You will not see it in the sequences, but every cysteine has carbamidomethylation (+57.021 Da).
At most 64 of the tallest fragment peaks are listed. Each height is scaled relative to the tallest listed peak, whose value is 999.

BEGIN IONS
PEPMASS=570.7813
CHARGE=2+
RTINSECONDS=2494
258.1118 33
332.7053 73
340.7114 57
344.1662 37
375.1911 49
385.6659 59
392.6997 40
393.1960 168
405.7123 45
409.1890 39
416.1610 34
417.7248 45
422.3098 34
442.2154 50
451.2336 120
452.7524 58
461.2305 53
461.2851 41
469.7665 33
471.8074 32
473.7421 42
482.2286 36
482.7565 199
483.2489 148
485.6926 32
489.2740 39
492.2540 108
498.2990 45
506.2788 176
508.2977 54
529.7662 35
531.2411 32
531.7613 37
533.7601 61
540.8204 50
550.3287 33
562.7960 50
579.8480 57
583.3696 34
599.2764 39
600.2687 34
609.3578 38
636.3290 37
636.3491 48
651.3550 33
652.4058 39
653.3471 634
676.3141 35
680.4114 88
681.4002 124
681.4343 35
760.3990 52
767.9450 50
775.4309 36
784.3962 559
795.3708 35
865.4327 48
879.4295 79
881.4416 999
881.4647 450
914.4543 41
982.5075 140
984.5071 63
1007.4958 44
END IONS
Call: ASTPMFLMSR (firm)
Molecular formula: C49H81N13O14S2 | Calculated mass: 1139.5467 Da | Precursor mass error: +1.1 ppm | Measured neutral mass: 1139.548 Da | Order not fixed by the main ion series: A1-S2, S9-R10
Marked peaks: 375.1911 = y_3-H2O; 392.6997 = y_6++; 393.1960 = y_3; 506.2788 = y_4; 636.3290 = y_5-NH3; 653.3471 = y_5; 784.3962 = y_6; 879.4295 = b_8; 881.4416 = y_7; 982.5075 = y_8

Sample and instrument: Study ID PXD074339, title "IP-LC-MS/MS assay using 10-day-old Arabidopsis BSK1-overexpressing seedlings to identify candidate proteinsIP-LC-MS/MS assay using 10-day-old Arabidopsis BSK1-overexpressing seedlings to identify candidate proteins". Species sampled: Arabidopsis thaliana. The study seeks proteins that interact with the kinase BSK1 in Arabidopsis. Recorded for this sample: material: seedlings; time: 10 days; extract: anti-GFP immunoprecipitation. Proteins were subjected to digestion with trypsin. Fragmentation by CID; spectra measured on timsTOF Pro.